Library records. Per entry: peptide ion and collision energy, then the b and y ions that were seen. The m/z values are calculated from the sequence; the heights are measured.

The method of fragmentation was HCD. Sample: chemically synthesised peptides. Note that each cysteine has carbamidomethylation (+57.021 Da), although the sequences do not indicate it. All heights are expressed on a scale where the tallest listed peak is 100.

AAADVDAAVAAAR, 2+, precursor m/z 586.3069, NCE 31
143.081	70	b2
175.119	13	y1
214.119	100	b3
246.156	9	y2
317.193	12	y3
329.146	19	b4
388.230	41	y4
428.214	18	b5
487.299	32	y5
515.270	3	y11^2
543.241	5	b6
558.336	54	y6
614.278	7	b7
685.315	3	b8
744.400	3	y8
784.384	3	b9
843.468	2	y9
958.495	72	y10
997.495	6	b12
1029.532	33	y11

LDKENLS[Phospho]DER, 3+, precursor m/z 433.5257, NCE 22
175.119	5	y1
229.118	9	b2
304.162	23	y2
350.139	6	y5^2
357.195	2	b6^2
419.188	8	y3
486.256	2	b4
498.208	2	b8^2
535.729	40	y8^2
586.187	14	y4
593.243	100	y9^2
600.299	11	b5
813.314	2	y6
942.356	3	y7

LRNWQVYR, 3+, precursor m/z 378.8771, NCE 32
175.119	57	y1
270.192	24	b2
285.661	12	b4^2
338.182	68	y2
384.235	44	b3
437.251	100	y3
511.270	9	y7^2
565.309	21	y4
570.315	21	b4
698.373	12	b5

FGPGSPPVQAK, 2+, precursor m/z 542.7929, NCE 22
205.097	2	b2
218.150	2	y2
346.208	2	y3
359.171	3	b4
440.748	100	y9^2
446.203	13	b5
469.259	13	y10^2
542.330	3	y5
639.382	29	y6
726.414	4	y7
783.436	3	y8
880.489	2	y9

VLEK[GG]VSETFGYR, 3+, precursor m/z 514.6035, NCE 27
175.119	14	y1
213.160	59	b2
271.640	14	y4^2
322.164	9	y5^2
338.182	10	y2
342.202	17	b3
385.724	3	b6^2
395.204	87	y3
500.769	3	b8^2
542.272	94	y4
584.340	22	b4
600.804	34	y9^2
643.320	96	y5
665.325	53	y10^2
683.409	18	b5
721.867	40	y11^2
772.362	35	y6
859.394	100	y7
899.483	10	b7
958.463	50	y8
1000.531	5	b8

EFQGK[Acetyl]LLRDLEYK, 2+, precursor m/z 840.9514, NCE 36
147.113	90	y1
310.176	100	y2
936.515	40	y7
1049.599	52	y8
1129.600	41	b9
1219.704	18	y9
1242.684	18	b10
1276.726	78	y10
1371.727	86	b11
1404.785	21	y11

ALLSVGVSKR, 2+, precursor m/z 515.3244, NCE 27
175.119	6	y1
185.128	57	b2
298.213	19	b3
303.214	2	y2
323.206	5	y6^2
366.722	26	y7^2
385.245	14	b4
390.246	11	y3
423.264	100	y8^2
479.806	19	y9^2
484.313	2	b5
489.314	9	y4
541.334	2	b6
546.336	88	y5
645.404	36	y6
732.436	91	y7
845.520	55	y8

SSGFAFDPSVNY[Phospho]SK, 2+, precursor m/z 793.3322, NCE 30
147.113	1	y1
175.071	3	b2
232.093	10	b3
234.145	4	y2
379.161	7	b4
437.689	6	y7^2
450.198	9	b5
477.174	7	y3
591.217	20	y4
597.267	2	b6
690.286	6	y5
712.294	3	b7
777.318	9	y6
874.371	100	y7
989.398	24	y8
1136.466	26	y9
1207.503	19	y10

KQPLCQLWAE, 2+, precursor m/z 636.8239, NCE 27
148.060	51	y1
219.098	100	y2
257.161	17	b2
314.168	2	b5^2
354.214	1	b3
378.197	13	b6^2
405.177	27	y3
434.739	17	b7^2
467.298	13	b4
518.261	4	y4
527.779	31	b8^2
563.297	27	b9^2
627.328	9	b5
646.320	3	y5
755.387	17	b6
806.350	3	y6
868.471	65	b7
1016.487	17	y8
1054.550	39	b8
1125.587	12	b9

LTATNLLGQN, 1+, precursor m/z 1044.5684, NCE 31
215.139	10	b2
261.119	13	y2
286.176	4	b3
318.141	17	y3
387.224	9	b4
431.225	24	y4
501.267	63	b5
544.309	16	y5
614.351	100	b6
658.352	6	y6
727.435	36	b7
784.456	10	b8
912.515	8	b9

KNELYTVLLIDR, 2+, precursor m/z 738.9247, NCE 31
175.119	32	y1
243.145	13	b2
290.146	8	y2
372.188	13	b3
403.230	10	y3
485.272	12	b4
516.314	17	y4
629.398	26	y5
648.335	11	b5
728.466	26	y6
749.383	4	b6
829.514	74	y7
848.451	8	b7
961.535	6	b8
992.578	100	y8
1074.619	5	b9
1105.662	47	y9
1187.703	2	b10
1234.704	48	y10
1302.730	4	b11
1348.747	66	y11